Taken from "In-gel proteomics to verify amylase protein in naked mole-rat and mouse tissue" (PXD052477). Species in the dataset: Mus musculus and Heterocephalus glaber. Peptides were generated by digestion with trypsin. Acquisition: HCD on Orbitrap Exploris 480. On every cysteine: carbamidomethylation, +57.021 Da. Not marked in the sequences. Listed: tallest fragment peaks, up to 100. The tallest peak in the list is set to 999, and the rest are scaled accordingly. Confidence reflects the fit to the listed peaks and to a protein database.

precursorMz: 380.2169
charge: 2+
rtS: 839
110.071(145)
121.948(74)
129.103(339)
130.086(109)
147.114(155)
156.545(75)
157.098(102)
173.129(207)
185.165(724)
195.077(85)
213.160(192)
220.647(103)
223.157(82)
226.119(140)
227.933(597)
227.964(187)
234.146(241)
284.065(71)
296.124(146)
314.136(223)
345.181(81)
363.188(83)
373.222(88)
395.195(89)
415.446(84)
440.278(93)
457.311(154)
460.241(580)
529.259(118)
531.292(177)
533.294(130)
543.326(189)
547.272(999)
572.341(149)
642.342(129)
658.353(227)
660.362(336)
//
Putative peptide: VLSPESK
Confidence: high, 99%
Modifications: none
Chemical formula: C33H58N8O12
Theoretical neutral mass: 758.4174 Da
Explained intensity: 58%
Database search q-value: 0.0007
Peak identities: y1 147.114, y2 234.146, y3 363.188, y4 460.241, y5 547.272, y6 660.362, b2 213.160, y1-H2O 129.103, y1-NH3 130.086, y3-H2O 345.181, y5-H2O 529.259, y6-H2O 642.342, a2 185.165, int(SPE-H2O) 296.124, int(SPE) 314.136